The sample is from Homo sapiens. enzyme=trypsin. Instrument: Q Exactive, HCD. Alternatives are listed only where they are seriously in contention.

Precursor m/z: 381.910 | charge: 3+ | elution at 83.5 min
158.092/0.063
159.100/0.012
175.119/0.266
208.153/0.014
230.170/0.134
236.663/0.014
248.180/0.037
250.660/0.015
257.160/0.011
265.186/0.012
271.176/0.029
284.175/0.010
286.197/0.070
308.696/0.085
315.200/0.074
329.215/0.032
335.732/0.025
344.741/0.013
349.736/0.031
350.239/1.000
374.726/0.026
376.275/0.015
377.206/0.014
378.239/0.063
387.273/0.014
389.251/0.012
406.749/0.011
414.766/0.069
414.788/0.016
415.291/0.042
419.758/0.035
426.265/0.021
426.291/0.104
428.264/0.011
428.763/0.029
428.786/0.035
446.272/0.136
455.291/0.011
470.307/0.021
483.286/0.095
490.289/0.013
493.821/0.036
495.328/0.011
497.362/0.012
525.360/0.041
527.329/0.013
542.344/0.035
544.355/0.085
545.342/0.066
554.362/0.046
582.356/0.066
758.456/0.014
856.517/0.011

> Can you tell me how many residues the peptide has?
Residues: 9.

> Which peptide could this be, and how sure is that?
(+229.16)-RGGVVGTLR
Chance of being right: 99%
Alternatives: none found

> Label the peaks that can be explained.
158.092 [y1-17] | 175.119 [y1] | 230.170 [tag ion] | 250.660 [b3^2] | 271.176 [y2-17] | 349.736 [b5^2] | 378.239 [b6^2] | 389.251 [y3] | 415.291 [a2] | 419.758 [b7-18^2] | 426.265 [b2-17] | 428.264 [y4-18] | 428.763 [b7^2] | 446.272 [y4] | 483.286 [b3-17] | 527.329 [y5-18] | 545.342 [y5] | 582.356 [b4-17] | 758.456 [y8] | 856.517 [b7]